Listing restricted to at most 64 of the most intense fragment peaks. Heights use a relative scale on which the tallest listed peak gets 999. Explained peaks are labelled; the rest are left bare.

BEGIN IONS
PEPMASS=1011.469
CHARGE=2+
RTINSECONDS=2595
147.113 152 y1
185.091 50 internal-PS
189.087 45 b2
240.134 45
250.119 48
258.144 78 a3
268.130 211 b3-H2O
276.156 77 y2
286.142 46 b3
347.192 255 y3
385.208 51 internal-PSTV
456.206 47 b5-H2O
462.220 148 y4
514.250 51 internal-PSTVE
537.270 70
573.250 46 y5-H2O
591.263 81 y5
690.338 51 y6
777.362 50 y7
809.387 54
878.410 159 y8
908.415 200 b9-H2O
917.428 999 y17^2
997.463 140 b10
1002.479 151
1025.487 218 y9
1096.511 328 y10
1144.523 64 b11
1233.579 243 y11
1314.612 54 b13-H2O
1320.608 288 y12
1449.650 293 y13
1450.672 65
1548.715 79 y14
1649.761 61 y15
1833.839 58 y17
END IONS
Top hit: STPSTVESHAFTSVEDAEK 99%
Intensity explained: 91%
Cleavages seen: 17 of 18
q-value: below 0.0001
Organism: Myxococcus xanthus
Observed mass: 2020.923 Da

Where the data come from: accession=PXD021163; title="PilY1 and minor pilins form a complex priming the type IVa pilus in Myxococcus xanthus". organism=Myxococcus xanthus DK 1622. The sample: strain: DK1622 derivative. The protein sample was treated with trypsin for digestion. Acquisition was done on Q Exactive.